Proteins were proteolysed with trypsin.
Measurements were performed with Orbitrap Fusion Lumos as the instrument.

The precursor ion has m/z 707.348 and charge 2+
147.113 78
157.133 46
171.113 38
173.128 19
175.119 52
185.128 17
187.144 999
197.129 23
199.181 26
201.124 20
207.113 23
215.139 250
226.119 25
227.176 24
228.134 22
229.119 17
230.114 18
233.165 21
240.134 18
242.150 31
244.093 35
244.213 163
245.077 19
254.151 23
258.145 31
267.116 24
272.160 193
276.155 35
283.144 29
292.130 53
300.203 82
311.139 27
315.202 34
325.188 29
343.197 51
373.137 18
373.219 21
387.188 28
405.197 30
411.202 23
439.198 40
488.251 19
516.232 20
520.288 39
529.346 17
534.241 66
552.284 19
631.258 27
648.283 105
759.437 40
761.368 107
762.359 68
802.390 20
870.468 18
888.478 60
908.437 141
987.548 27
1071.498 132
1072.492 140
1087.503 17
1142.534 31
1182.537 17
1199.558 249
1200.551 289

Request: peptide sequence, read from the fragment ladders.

Neutral mass 1412.681 Da (precursor m/z 707.348, 2+).

y ladder from the C-terminus, baseline water + proton = 19.018:
y1 147.113: +128.095 = K
y2 276.155: +129.042 = E
y3 405.197: +129.042 = E
y4 534.241: +129.044 = E
y5 648.283: +114.042 = N
y6 761.368: +113.085 = L/I
y7 908.437: +147.069 = F
y8 1071.498: +163.061 = Y
y9 1142.534: +71.036 = A
y10 1199.558: +57.024 = G
Delta mass, final y ion to intact peptide (MH+): 214.13 = possibly L/I + T (order not shown)

b series, N-terminal residue first, counted from a proton (1.007):
b2 215.139: +214.132 = possibly L/I + T (order not shown)
b3 272.160: +57.021 = G
b4 343.197: +71.037 = A

Reading, N- to C-terminus: [214.132 Da]GAYFLNEEEK (unresolved stretches are given as masses). Leu and Ile weigh the same, so both are written L.

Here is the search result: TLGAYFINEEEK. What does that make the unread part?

The gap of 214.132 is TL, calculated 214.132.
Peptide mass: 1412.682 Da (calculated).

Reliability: 0.99
Identified fragments: {"y1": 147.113, "internal LG": 171.113, "a2": 187.144, "b2-H2O": 197.129, "b2": 215.139, "internal IN": 228.134, "internal LGA": 242.150, "internal NE": 244.093, "b3-H2O": 254.151, "y2-H2O": 258.145, "b3": 272.160, "y2": 276.155, "internal YF-CO": 283.144, "internal GAY": 292.130, "internal YF": 311.139, "a4": 315.202, "b4-H2O": 325.188, "b4": 343.197, "internal NEE": 373.137, "y3-H2O": 387.188, "y3": 405.197, "internal GAYF": 439.198, "b5-H2O": 488.251, "y4-H2O": 516.232, "y4": 534.241, "y5-NH3": 631.258, "y5": 648.283, "y6": 761.368, "y7": 908.437, "y8": 1071.498, "y8 isotope": 1072.492, "y9": 1142.534, "y10-NH3": 1182.537, "y10": 1199.558, "y10 isotope": 1200.551}